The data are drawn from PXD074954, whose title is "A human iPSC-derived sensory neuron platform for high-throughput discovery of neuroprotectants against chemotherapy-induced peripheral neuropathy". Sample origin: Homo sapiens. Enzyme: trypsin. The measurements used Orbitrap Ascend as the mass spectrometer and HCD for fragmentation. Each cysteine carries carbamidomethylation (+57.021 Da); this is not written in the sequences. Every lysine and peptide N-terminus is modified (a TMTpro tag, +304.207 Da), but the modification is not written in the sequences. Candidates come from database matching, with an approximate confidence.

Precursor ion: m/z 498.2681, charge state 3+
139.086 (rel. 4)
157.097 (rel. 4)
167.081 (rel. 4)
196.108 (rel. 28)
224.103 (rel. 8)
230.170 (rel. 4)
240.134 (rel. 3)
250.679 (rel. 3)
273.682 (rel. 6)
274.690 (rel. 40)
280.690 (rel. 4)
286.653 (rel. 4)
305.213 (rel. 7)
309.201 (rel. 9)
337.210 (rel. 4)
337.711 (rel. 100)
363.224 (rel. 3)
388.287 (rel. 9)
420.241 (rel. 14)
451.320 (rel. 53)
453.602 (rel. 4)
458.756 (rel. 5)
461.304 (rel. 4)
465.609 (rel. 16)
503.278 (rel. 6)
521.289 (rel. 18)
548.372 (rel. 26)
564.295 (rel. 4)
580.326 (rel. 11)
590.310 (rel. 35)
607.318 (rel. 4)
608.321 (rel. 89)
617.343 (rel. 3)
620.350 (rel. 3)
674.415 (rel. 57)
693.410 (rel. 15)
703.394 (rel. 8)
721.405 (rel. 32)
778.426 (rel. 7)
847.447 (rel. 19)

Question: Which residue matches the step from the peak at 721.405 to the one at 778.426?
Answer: For a gap of 57.021, the match is glycine (G), with residue mass 57.021.

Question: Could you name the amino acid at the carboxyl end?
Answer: K, that is, lysine.

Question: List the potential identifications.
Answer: DTSLGS[+79.9663]PK
Estimated probability: 99%
Alternatives: nothing close

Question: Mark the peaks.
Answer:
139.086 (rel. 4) ?
157.097 (rel. 4) ?
167.081 (rel. 4) ?
196.108 (rel. 28) ?
224.103 (rel. 8) ?
230.170 (rel. 4) ?
240.134 (rel. 3) ?
250.679 (rel. 3) ?
273.682 (rel. 6) ?
274.690 (rel. 40) y2++
280.690 (rel. 4) ?
286.653 (rel. 4) ?
305.213 (rel. 7) tag ion
309.201 (rel. 9) y3-H3PO4++
337.210 (rel. 4) ?
337.711 (rel. 100) y4-H3PO4++
363.224 (rel. 3) ?
388.287 (rel. 9) ?
420.241 (rel. 14) b1+
451.320 (rel. 53) y1+
453.602 (rel. 4) ?
458.756 (rel. 5) ?
461.304 (rel. 4) ?
465.609 (rel. 16) p-H3PO4+++
503.278 (rel. 6) b2-H2O+
521.289 (rel. 18) b2+
548.372 (rel. 26) y2+
564.295 (rel. 4) ?
580.326 (rel. 11) a3+
590.310 (rel. 35) b3-H2O+
607.318 (rel. 4) ?
608.321 (rel. 89) b3+
617.343 (rel. 3) ?
620.350 (rel. 3) ?
674.415 (rel. 57) y4-H3PO4+
693.410 (rel. 15) a4+
703.394 (rel. 8) b4-H2O+
721.405 (rel. 32) b4+
778.426 (rel. 7) b5+
847.447 (rel. 19) b6-H3PO4+